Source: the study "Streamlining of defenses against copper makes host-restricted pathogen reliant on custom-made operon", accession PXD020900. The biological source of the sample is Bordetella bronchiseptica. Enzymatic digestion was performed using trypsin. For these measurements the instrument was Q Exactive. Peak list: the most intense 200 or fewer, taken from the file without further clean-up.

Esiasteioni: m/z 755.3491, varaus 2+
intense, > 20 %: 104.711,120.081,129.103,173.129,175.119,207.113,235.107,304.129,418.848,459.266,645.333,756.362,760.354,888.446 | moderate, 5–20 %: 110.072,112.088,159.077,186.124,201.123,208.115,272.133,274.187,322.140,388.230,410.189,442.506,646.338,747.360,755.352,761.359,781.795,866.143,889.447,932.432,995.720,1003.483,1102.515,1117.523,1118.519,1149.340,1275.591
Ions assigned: immonium R-NH3 = 112.088 | immonium F = 120.081 | SA internal = 159.077 | y1 = 175.119 | a2 = 207.113 | a2+i = 208.115 | b2 = 235.107 | y2-NH3 = 272.133 | b3-H2O = 304.129 | b3 = 322.140 | y3 = 388.230 | y4 = 459.266 | y6 = 645.333 | y6+i = 646.338 | p^2 = 755.352 | y7 = 760.354 | y7+i = 761.359 | y8 = 888.446 | y8+i = 889.447 | y9 = 1003.483 | y10 = 1117.523 | y10+i = 1118.519 | y12 = 1275.591
Best hit: SFSANDKDADAVNR - 99%
Modifications: none
Chemical formula: C61H96N20O25
Calculated monoisotopic mass: 1508.6855 Da
Precursor mass error: -1.3 ppm
Intensity explained: 63%
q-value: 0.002
Protein: N-acetyltransferase YedL (L490_3623, A0ABR4RMM7)
Protein positions: 184-197
Organism: Bordetella bronchiseptica
Measured neutral mass: 1508.684 Da
Termini: one end was not made by the enzyme